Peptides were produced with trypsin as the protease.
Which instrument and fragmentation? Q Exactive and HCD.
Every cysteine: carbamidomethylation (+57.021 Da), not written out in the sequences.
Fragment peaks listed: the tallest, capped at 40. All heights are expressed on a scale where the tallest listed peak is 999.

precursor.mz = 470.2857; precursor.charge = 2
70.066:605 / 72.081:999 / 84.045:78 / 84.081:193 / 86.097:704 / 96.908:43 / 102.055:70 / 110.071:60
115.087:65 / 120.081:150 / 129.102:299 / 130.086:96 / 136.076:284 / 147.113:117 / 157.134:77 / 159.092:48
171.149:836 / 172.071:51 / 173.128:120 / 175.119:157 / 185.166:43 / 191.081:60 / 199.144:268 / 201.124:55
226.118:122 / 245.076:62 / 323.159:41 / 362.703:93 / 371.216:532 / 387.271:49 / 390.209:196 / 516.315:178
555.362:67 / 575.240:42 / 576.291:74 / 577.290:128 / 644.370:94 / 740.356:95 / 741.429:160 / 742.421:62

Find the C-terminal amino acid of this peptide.
Arginine, R.

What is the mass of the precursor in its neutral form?
938.557 Da, where the mass equals 2 times (m/z − 1.00728).

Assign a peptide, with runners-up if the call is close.
VVPQELVR [99%]

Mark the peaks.
70.066 [immonium P]; 72.081 [immonium V]; 84.045 [immonium E-H2O]; 86.097 [immonium L/I]; 102.055 [immonium E]; 171.149 [a(2)]; 175.119 [y(1)]; 199.144 [b(2)]; 226.118 [int PQ]; 362.703 [y(6)-NH3²⁺]; 371.216 [y(6)²⁺]; 387.271 [y(3)]; 516.315 [y(4)]; 644.370 [y(5)]; 741.429 [y(6)]

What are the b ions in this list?
b2.

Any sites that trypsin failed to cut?
Zero.

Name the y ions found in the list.
y1, y3, y4, y5 and y6.

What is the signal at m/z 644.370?
What appears at m/z 644.370 is y(5), namely the last 5 residues (QELVR), charge 1+.